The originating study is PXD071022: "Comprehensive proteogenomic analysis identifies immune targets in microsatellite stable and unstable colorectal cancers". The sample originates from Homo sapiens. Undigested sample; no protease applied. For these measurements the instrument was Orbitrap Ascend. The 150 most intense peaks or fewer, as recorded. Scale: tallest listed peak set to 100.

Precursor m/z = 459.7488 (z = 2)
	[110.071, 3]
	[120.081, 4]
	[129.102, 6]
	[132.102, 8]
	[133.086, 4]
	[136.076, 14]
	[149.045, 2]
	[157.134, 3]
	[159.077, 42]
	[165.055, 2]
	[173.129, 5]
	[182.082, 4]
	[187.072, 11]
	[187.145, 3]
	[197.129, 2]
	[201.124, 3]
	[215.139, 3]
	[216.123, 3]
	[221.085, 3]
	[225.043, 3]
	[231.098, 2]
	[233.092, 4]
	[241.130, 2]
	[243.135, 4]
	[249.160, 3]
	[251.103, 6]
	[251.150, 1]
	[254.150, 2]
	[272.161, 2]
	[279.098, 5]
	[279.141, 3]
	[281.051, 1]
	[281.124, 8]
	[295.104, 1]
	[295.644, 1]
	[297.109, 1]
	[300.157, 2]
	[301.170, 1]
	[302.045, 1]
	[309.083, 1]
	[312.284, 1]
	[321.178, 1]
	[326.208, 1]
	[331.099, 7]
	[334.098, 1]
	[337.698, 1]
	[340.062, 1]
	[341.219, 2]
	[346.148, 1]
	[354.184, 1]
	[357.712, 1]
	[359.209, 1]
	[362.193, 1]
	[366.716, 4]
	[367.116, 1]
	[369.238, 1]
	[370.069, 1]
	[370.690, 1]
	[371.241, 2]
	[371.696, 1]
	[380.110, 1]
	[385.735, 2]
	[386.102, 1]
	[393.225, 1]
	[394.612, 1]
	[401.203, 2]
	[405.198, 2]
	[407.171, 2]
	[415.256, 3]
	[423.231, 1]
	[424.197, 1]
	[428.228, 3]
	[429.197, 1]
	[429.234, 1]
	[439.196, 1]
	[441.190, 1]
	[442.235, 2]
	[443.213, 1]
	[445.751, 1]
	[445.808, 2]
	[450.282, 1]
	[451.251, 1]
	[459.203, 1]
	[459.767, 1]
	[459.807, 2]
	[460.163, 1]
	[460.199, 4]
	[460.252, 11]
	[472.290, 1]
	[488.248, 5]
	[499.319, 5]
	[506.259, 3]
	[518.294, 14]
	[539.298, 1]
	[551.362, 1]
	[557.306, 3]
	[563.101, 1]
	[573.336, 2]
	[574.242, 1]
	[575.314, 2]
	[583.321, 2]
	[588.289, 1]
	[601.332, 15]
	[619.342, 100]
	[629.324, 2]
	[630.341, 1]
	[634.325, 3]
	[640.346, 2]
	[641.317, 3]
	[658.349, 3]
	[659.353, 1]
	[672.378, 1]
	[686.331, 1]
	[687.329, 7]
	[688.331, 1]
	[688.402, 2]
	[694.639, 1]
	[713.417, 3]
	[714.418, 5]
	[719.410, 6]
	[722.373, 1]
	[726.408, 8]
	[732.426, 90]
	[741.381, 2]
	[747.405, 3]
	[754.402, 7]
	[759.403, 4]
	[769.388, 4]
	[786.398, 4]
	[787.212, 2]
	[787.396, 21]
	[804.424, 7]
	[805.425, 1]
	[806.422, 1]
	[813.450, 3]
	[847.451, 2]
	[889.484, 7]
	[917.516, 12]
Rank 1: DALTRTEL
Chance of being right: 99%
Mods: none
Calculated monoisotopic mass: 917.4818 Da
Matched intensity: 56%
Source protein: DnaJ homolog subfamily C member 1 (DNAJC1, Q96KC8)
Measured neutral mass: 917.483 Da
Residues whose order the peaks leave open: D1-A2
Fragment ions: y1 (132.10), a2 (159.08), b2 (187.07), internal LT-CO (187.15), internal LT-H2O (197.13), internal LT (215.14), internal TE (231.10), y2-H2O (243.14), a3 (272.16), b3 (300.16), y5-H2O^2+ (301.17), y6-H2O^2+ (357.71), y3 (362.19), y6^2+ (366.72), internal LTR (371.24), b4 (401.20), internal LTRT (472.29), internal TRTE (488.25), y4 (518.29), b5-H2O (539.30), b5 (557.31), y5-H2O (601.33), y5 (619.34), b6-H2O (640.35), b6 (658.35), b6 iso1 (659.35), y6-H2O (714.42), y6 (732.43), a7 (759.40), b7-H2O (769.39), b7 (787.40)